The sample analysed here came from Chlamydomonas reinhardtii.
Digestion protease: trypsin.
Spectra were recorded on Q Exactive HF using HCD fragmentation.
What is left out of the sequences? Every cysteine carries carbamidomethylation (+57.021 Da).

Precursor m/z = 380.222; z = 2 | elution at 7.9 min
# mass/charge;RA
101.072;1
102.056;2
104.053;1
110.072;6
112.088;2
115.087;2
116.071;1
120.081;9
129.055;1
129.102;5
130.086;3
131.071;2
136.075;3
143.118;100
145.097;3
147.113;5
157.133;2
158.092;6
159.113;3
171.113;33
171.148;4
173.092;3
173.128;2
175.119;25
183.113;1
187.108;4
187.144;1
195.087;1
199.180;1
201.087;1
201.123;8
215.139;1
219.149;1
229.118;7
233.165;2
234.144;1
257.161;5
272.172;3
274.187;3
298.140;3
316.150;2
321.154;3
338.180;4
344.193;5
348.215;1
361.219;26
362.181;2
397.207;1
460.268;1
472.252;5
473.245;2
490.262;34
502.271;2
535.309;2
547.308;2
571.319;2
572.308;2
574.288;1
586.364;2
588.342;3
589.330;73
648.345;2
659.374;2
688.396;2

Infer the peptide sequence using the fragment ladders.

Precursor m/z 380.222, charge 2+, neutral mass 758.429 Da.

y-ion ladder, read starting at the C-terminus, from H2O plus a proton (19.018):
y1 175.119: +156.101 = R
y2 274.187: +99.068 = V
y3 361.219: +87.032 = S
y4 490.262: +129.043 = E
y5 589.330: +99.068 = V
y6 688.396: +99.066 = V
From the end of the y ladder to the whole peptide (MH+): 71.04 = A

AVVESVR, calculated mass 758.429 Da, is the peptide that was matched.

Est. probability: 99%
Ions assigned:
102.056,E immonium
112.088,R-NH3 immonium
143.118,a2
158.092,y1-NH3
159.113,internal SV-CO
171.113,b2
175.119,y1
187.108,internal SV
201.123,internal VE-CO
229.118,internal VE
257.161,y2-NH3
274.187,y2
298.140,internal VES-H2O
316.150,internal VES
344.193,y3-NH3
361.219,y3
472.252,y4-H2O
490.262,y4
571.319,y5-H2O
572.308,y5-NH3
589.330,y5
688.396,y6